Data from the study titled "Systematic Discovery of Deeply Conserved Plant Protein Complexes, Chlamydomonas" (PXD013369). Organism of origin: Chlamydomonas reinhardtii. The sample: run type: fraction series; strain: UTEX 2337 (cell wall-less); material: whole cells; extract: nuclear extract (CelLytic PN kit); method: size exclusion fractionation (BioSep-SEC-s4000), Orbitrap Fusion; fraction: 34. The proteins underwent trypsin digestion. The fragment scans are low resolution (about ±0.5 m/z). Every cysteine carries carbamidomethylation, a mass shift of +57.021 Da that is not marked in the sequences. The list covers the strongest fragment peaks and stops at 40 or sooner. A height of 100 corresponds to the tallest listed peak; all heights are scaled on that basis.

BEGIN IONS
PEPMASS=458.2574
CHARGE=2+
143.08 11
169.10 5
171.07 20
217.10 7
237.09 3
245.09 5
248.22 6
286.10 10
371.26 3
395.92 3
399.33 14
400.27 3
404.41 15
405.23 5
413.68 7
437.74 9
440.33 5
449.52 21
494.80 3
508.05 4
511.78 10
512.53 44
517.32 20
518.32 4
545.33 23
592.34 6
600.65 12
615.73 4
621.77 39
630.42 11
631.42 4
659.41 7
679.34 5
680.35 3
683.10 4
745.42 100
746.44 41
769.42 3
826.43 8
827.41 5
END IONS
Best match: AVDLIDAAK, 99%
Chemical formula: C40H70N10O14; Source protein: tRNA/rRNA methyltransferase SpoU type domain-containing protein (CHLRE_07g352300v5, A0A2K3DLD9); Position in protein: 140-148; Taxon: Chlamydomonas reinhardtii; Measured neutral mass: 914.500 Da; Residues the ladder does not order: A1-V2, D6-A8
Labelled peaks:
mz,ion
745.42,y7
512.53,b5
746.44,y7 isotope
449.52,p-H2O(2+)
517.32,y5
171.07,b2
404.41,y4
399.33,b4
143.08,a2
630.42,y6
286.10,b3
826.43,y8-H2O
405.23,y4 isotope
518.32,y5 isotope
631.42,y6 isotope
371.26,a4
769.42,b8
400.27,b4 isotope